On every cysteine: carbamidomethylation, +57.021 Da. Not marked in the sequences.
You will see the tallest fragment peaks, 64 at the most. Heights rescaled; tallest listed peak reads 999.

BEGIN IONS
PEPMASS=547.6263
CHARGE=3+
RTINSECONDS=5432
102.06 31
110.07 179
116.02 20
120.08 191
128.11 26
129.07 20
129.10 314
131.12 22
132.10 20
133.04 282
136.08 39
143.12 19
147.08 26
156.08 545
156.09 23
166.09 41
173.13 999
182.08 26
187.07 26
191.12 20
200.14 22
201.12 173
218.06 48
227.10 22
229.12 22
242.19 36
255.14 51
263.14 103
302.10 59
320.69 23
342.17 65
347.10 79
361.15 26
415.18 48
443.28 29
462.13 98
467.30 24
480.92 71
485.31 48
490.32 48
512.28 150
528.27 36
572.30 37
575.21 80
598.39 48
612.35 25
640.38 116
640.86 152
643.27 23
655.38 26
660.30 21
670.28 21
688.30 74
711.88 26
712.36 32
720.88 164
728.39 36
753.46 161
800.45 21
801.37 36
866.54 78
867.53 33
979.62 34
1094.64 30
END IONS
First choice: SLCGEDLIIKGISVH (confidence 0.90)
Monoisotopic mass: 1639.8603 Da; Error: -2.0 ppm; Matched intensity: 71%; Backbone bonds with an ion: 12 of 14; Order not fixed by the main ion series: S1-L2, G11-I12
Fragment annotation:
102.06  imm E
110.07  imm H
133.04  imm C(cam)
156.08  y1
173.13  a2
187.07  int. GE
201.12  b2
218.06  int. CG
229.12  int. DL
242.19  int. IK
255.14  y2
302.10  int. GED
320.69  y6^2
342.17  y3
347.10  int. CGE
361.15  b3
415.18  int. GEDL
462.13  int. CGED
480.92  y13^3
490.32  y9^2
512.28  y5
612.35  y11^2
640.38  y6
640.86  y12^2
711.88  y13-18^2
712.36  y13-17^2
720.88  y13^2
753.46  y7
866.54  y8
979.62  y9
1094.64  y10

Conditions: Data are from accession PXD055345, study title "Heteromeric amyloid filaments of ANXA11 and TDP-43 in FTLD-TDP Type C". Origin (species): Homo sapiens. Sarkosyl-insoluble filaments, HFIP disassembly, urea, reduction/alkylation, chymotrypsin digestion, STAGE-tip fractionation (5-60% MeCN), nanoLC C18, Q Exactive Plus, DDA top15. Experimental condition: material: prefrontal cortex, sarkosyl-insoluble filament extract; clinical group: FTLD-TDP type C; extract: sarkosyl-insoluble, chymotrypsin digest; fraction: 5. The proteins were cleaved with chymotrypsin. Fragmentation by HCD; spectra measured on Q Exactive Plus.